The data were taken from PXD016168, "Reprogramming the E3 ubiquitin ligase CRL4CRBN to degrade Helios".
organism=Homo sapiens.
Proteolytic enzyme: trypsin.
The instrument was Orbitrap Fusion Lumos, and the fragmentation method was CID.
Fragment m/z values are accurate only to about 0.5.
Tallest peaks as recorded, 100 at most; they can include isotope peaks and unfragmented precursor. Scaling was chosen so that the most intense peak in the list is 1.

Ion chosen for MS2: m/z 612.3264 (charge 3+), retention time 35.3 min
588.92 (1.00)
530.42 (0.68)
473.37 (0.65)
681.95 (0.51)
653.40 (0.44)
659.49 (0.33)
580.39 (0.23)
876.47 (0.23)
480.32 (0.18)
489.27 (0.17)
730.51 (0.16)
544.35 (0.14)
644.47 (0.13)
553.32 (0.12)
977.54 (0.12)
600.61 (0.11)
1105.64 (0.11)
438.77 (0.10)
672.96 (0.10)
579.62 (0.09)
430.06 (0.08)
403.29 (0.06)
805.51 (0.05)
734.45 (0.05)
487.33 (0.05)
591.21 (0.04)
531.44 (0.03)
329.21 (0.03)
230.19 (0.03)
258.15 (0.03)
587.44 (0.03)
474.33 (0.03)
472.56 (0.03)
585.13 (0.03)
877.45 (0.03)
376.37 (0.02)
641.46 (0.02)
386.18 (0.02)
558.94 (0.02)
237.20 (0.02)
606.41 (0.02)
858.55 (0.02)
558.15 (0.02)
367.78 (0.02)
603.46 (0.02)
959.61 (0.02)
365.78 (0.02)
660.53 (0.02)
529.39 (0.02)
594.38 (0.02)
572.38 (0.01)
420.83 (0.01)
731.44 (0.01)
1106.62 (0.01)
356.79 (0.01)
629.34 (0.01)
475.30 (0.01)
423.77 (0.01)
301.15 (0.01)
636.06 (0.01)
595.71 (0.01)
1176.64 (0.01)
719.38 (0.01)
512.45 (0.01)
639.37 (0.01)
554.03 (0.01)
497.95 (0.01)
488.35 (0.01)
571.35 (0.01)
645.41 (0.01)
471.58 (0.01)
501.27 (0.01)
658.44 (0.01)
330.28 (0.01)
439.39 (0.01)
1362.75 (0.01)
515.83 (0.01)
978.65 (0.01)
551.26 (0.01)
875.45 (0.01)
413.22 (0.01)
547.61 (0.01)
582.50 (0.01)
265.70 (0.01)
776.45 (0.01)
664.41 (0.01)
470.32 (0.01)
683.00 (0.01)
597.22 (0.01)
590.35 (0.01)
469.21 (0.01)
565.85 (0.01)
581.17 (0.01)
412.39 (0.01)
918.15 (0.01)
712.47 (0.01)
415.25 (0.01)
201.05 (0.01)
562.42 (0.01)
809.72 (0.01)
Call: (+229.16)-EEVM(+15.99)AATQAEGPK(+229.16), confident
Modifications: a TMT 6/10/11-plex tag on the N-terminus, oxidation on M4 and a TMT 6/10/11-plex tag on K13; Calculated monoisotopic mass: 1833.9548 Da; Share of listed intensity explained: 82%; Bonds covered: 10 of 12; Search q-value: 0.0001; Precursor neutral mass: 1833.957 Da
Peaks accounted for:
237.20	y2++
376.37	y1
403.29	b5++
430.06	y6++
438.77	b6++
473.37	y2
474.33	y2 isotope
480.32	y7++ or b7-H2O++
489.27	b7++
530.42	y3
531.44	y3 isotope
544.35	b8-H2O++
553.32	b8++
587.44	b3
588.92	b9++
606.41	precursor-H2O+++
641.46	y4-H2O
644.47	b10-H2O++
653.40	b10++
659.49	y4
660.53	y4 isotope
672.96	b11-H2O++
681.95	b11++
730.51	y5
731.44	y5 isotope
734.45	b4
805.51	b5
858.55	y6
876.47	b6
877.45	b6 isotope
977.54	b7
978.65	b7 isotope
1105.64	b8
1106.62	b8 isotope